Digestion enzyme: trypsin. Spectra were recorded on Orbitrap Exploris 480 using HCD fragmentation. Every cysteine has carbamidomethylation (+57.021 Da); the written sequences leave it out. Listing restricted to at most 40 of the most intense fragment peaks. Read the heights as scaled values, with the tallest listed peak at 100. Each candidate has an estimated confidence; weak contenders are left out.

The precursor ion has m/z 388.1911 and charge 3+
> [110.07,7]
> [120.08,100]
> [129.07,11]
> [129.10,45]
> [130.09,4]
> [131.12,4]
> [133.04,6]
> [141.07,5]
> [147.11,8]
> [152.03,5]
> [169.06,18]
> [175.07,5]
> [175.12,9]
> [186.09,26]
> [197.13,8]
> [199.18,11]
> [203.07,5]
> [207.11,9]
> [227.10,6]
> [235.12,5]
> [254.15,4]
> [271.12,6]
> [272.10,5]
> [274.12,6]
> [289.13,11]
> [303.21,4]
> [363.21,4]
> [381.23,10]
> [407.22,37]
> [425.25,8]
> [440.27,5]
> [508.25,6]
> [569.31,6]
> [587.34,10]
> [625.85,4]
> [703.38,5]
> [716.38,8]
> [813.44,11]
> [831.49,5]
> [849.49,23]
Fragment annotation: 175.12 y1 +R, 303.21 y2 +K, 440.27 y3 +H, 587.34 y4 +F, 716.38 y5 +E, 813.44 y6 +P, 407.22 y6^2, 508.25 y8^2 +SD, 207.11 a2, 175.07 SD-CO internal, 203.07 SD internal, 227.10 PE internal, 110.07 Imm-H, 120.08 Imm-F
Top hit: FSDPEFHKR (99%)
Mods: none
Elemental formula: C53H75N15O15
Theoretical neutral mass: 1161.5567 Da
Share of listed intensity explained: 47%
Bond coverage: 7 of 8
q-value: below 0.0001
Measured neutral mass: 1161.551 Da
Residues the ladder does not order: S2-D3